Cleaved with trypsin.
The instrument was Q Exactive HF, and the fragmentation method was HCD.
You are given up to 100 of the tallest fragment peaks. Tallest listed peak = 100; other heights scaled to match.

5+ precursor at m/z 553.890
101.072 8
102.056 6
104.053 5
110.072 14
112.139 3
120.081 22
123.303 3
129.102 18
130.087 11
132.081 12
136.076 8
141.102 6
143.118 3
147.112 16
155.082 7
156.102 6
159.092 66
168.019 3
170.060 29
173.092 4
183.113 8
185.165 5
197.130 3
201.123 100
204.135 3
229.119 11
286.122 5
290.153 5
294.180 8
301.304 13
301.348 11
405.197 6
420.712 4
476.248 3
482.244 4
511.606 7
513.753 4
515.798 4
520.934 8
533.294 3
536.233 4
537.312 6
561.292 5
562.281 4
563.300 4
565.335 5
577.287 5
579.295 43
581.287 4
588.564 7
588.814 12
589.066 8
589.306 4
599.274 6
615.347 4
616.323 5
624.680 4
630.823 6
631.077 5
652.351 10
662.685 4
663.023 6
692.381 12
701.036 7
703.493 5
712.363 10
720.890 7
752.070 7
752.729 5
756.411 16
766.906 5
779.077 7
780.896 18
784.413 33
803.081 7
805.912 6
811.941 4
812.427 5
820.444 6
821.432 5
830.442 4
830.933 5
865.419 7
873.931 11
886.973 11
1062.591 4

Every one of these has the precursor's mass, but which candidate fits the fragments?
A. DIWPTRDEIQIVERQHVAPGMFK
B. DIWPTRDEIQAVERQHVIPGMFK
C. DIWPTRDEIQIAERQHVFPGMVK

B: DIWPTRDEIQAVERQHVIPGMFK. b and y ions matched to peaks: 10 for A, 12 for B and 6 for C.

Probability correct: 99%
Identified fragments: y1 at 147.112; y2 at 294.180; y4 at 482.244; y5 at 579.295; y5 2+ at 290.153; y6 at 692.381; y12 2+ at 720.890; y13 2+ at 756.411; y14 2+ at 820.444; y19 3+ at 752.070; y20 3+ at 784.413; b2 at 229.119; y1-H2O at 129.102; y1-NH3 at 130.087; y14-NH3 2+ at 811.941; a2 at 201.123; internal PG at 155.082; internal PGM at 286.122; internal PTRDEI at 712.363; imm(Q) at 101.072; imm(E) at 102.056; imm(M) at 104.053; imm(H) at 110.072; imm(F) at 120.081; imm(W) at 159.092